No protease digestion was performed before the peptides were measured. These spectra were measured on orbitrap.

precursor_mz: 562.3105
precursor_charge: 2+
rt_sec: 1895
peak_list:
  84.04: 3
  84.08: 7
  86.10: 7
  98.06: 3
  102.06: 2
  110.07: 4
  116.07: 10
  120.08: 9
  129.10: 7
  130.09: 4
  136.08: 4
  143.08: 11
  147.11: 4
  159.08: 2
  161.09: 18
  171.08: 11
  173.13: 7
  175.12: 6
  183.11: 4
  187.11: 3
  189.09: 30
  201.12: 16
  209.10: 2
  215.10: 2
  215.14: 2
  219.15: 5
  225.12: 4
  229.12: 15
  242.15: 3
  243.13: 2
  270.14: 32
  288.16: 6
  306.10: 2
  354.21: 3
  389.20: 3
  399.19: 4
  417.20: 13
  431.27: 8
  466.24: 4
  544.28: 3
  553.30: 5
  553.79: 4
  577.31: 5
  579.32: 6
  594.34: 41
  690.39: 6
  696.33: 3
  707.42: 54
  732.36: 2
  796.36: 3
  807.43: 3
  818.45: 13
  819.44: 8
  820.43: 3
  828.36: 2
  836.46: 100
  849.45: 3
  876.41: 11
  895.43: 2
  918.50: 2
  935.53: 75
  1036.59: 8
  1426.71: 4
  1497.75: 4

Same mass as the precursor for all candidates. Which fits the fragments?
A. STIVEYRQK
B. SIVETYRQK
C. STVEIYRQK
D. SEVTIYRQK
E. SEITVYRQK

C. Compare the matched b and y ions: 7 for A, 6 for B, 12 for C, 8 for D and 5 for E.

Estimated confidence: very strong, 99%
Annotated peaks:
immonium E-H2O: 84.04
immonium K-NH3: 84.08
immonium L/I: 86.10
immonium E: 102.06
y1-H2O: 129.10
y1-NH3: 130.09
immonium Y: 136.08
y1: 147.11
a2: 161.09
b2-H2O: 171.08
int TV-CO: 173.13
int TV-H2O: 183.11
b2: 189.09
int TV: 201.12
int EI-CO: 215.14
int EI-H2O: 225.12
int VE: 229.12
int EI: 243.13
b3-H2O: 270.14
b3: 288.16
y5++: 354.21
a4: 389.20
b4-H2O: 399.19
b4: 417.20
y3: 431.27
prec-H2O++: 553.30
prec-NH3++: 553.79
y4-NH3: 577.31
y4: 594.34
y5-NH3: 690.39
y5: 707.42
y6-H2O: 818.45
y6-NH3: 819.44
y6: 836.46
b7: 849.45
y7-NH3: 918.50
y7: 935.53
y8: 1036.59